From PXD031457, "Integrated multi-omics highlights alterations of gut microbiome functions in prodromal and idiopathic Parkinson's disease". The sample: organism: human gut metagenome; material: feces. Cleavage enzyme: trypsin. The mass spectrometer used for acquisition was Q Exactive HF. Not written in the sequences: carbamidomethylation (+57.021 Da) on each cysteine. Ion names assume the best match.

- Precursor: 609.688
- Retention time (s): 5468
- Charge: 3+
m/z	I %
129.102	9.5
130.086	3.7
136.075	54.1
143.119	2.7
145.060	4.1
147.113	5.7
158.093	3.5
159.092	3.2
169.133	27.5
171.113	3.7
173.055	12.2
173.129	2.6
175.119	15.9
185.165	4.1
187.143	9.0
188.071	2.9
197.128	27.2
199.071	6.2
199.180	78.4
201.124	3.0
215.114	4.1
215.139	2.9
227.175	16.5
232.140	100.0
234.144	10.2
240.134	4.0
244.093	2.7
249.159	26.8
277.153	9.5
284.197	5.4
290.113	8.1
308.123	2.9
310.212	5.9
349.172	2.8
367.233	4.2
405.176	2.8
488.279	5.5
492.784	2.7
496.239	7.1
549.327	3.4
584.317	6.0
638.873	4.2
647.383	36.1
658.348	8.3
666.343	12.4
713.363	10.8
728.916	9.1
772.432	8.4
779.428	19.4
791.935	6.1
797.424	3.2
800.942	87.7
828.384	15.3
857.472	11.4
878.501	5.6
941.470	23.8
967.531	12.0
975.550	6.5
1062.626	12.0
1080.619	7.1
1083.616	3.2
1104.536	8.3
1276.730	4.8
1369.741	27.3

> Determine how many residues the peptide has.
Its length is 17 residues.

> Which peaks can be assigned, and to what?
y1+ +R: 175.119
y2+ +G: 232.140
y6+: 658.348
y9++ +GIR: 492.784
y10++ +I: 549.327
y12++ +PV: 647.383
y13++ +Y: 728.916
y14++ +S: 772.432
y15++ +G: 800.942
b2+ +LI: 227.175
b3+ +G: 284.197
y1-NH3+: 158.093
y2-NH3+: 215.114
y7-NH3+: 797.424
y9-NH3+: 967.531
y10-NH3+: 1080.619
y12-NH3+: 1276.730
y12-NH3++: 638.873
y15-H2O++: 791.935
a2+: 199.180
int(IG-CO): 143.119
int(GS): 145.060
int(PV-CO): 169.133
int(IG): 171.113
int(DG): 173.055
int(TI-CO): 187.143
int(PV): 197.128
int(TI): 215.139
int(GSY-H2O): 290.113
int(GSY): 308.123
int(PVI): 310.212
int(PVIG): 367.233
int(GSYP): 405.176
imm(Y): 136.075

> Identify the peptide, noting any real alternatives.
LIGSYPVIGIRPTIDGR (very strong)

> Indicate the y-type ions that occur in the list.
y1, y2, y6, y9, y10, y12, y13, y14 and y15.

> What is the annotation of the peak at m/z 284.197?
That's b3+ at m/z 284.197, in other words the first 3 residues (LIG), charge 1+.